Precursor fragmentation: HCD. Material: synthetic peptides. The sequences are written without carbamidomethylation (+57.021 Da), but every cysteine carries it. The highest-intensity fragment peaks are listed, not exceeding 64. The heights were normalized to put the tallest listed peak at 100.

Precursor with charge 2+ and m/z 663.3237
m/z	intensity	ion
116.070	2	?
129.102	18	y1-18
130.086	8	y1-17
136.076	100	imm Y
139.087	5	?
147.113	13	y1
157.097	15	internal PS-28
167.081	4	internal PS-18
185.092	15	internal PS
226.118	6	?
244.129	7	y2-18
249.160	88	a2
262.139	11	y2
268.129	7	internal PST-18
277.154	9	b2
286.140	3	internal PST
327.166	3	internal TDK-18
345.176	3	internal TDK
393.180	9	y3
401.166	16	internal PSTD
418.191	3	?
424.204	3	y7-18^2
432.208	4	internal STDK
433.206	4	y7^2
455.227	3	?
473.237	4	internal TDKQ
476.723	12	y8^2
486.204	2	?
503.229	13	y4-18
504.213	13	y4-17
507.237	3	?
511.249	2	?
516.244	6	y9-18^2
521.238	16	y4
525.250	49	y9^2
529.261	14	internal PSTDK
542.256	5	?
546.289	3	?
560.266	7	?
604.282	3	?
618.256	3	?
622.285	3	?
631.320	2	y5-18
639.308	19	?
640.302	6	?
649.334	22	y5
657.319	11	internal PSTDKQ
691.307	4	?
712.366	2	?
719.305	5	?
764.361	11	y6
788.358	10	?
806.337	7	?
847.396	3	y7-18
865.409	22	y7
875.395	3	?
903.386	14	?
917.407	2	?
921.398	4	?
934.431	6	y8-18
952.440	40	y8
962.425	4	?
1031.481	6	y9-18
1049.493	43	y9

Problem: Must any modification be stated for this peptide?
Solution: No, none.

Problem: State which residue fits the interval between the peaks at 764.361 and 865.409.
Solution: Delta = 101.048; match: threonine (T) (residue mass 101.048).

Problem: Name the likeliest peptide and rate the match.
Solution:
1) YLPSTDKQMDK, 99%

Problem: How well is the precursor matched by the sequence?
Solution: theoretical_mz=663.3239; error=-0.3 ppm.

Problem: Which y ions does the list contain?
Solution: y1, y2, y3, y4, y5, y6, y7, y8 and y9.